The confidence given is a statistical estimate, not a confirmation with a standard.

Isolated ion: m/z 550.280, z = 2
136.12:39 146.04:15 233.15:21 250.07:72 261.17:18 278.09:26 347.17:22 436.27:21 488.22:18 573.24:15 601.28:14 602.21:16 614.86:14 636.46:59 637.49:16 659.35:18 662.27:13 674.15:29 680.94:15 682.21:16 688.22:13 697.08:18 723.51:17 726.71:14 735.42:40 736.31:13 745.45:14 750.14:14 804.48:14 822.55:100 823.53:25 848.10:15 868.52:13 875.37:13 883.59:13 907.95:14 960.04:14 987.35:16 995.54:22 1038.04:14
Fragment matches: 436.27 [y(3) +FNR], 636.46 [y(5) +SI], 735.42 [y(6) +V], 822.55 [y(7) +S], 278.09 [b(2) +NY], 804.48 [y(7)-H2O], 261.17 [b(2)-NH3], 347.17 [b(3)-H2O], 250.07 [a(2)], 136.12 [imm. Y], 637.49 [y(5)+i], 736.31 [y(6)+i], 823.53 [y(7)+i]
Peptide: NYSVSIFNR
Confidence: almost certain
Also possible: none close
Chemical formula: C49H74N14O15
Calculated mass: 1098.5458 Da
Source protein: 6-phosphogluconate dehydrogenase, decarboxylating (gnd, P57208)
Protein positions: 26-34
Order not fixed by the main ion series: N1-Y2, S5-I6, F7-R9

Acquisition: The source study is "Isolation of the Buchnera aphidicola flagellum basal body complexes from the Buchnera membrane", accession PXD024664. organism=Buchnera aphidicola str. APS (Acyrthosiphon pisum). Experimental condition: strain: APS (symbiont of Acyrthosiphon pisum); material: Buchnera cells isolated from pea aphids; host: Acyrthosiphon pisum line LSR1, 4th instar. The proteins had been digested by trypsin. Spectra from Orbitrap Fusion. The fragment scans are low resolution (about ±0.5 m/z).